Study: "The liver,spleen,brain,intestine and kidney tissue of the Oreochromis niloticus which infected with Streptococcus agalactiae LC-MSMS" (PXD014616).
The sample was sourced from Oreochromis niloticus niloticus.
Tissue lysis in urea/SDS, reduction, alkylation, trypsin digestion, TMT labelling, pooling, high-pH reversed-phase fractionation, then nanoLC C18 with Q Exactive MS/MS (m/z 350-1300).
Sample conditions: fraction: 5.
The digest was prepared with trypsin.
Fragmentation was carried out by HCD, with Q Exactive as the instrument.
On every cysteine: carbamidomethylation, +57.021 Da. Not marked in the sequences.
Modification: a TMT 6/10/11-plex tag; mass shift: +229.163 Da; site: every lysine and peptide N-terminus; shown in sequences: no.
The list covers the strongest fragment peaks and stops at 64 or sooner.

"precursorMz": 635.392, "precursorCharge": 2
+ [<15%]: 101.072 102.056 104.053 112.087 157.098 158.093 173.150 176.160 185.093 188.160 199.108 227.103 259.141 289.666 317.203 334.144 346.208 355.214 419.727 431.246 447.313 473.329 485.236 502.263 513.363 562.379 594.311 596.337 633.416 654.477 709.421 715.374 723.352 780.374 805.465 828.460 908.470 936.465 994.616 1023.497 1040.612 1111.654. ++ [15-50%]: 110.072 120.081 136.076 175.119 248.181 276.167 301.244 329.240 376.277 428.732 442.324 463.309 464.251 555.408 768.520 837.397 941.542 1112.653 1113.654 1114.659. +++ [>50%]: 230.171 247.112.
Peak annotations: {"175.12": "y1", "276.17": "y2", "502.26": "y4", "715.37": "y6", "828.46": "y7", "941.54": "y8", "329.24": "b1", "442.32": "b2", "555.41": "b3", "654.48": "b4", "768.52": "b5", "994.62": "b7", "158.09": "y1-NH3", "259.14": "y2-NH3", "485.24": "y4-NH3", "301.24": "a1", "102.06": "imm. E", "112.09": "imm. R-NH3", "230.17": "intact tag"}
Potential peptides:
1. VIIVNPETR: 0.99
Calculated monoisotopic mass: 1268.7655 Da; Share of listed intensity explained: 39%; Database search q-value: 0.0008; Observed mass: 1268.769 Da